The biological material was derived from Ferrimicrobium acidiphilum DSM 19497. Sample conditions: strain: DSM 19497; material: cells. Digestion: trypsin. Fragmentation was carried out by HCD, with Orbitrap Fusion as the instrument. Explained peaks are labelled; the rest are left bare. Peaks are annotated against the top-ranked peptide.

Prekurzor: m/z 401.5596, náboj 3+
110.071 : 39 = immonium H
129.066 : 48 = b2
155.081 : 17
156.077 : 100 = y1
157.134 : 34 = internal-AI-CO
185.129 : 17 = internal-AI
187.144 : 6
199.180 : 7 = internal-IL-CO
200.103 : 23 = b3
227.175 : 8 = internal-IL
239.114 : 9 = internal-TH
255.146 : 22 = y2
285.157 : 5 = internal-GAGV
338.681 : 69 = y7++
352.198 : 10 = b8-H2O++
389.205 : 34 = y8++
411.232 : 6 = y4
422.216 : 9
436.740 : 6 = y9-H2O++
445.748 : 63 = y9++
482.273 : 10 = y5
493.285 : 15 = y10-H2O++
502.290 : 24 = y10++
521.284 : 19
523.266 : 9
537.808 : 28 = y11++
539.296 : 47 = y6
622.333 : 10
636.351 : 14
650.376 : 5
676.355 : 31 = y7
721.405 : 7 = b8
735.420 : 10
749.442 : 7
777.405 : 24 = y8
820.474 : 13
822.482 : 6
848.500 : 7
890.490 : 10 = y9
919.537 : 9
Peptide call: GAAILTHGAGVVH
Confidence in the match: almost certain
Mods: none
Theoretical neutral mass: 1201.6568 Da
Backbone bonds with an ion: 10 of 12
Observed mass: 1201.657 Da
Termini: one end was not made by the enzyme